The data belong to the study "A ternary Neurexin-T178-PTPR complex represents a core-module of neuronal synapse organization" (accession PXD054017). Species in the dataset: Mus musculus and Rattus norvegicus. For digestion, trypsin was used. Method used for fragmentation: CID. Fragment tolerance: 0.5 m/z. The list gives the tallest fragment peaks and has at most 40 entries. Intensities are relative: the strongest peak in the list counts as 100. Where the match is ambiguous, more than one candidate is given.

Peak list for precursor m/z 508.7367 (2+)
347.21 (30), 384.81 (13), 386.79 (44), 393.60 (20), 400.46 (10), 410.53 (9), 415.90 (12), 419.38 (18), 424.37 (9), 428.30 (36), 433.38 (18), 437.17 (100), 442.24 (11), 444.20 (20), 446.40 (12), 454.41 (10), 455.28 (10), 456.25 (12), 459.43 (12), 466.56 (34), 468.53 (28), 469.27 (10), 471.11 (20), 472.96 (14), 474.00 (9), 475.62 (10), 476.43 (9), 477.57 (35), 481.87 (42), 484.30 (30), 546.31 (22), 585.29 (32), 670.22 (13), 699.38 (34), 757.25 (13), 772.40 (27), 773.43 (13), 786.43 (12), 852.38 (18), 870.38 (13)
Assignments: 347.21 = y3+ | 437.17 = y8++ | 484.30 = y4+ | 585.29 = y5+ | 670.22 = b6+ | 699.38 = y6+ | 757.25 = b7+ | 786.43 = y7+ | 852.38 = b8-H2O+ | 870.38 = b8+
Shortlist:
#1 [Formyl]-DSSNTHSLK: favoured, 80%
#2 DS[Formyl]SNTHSLK: outside chance, 5%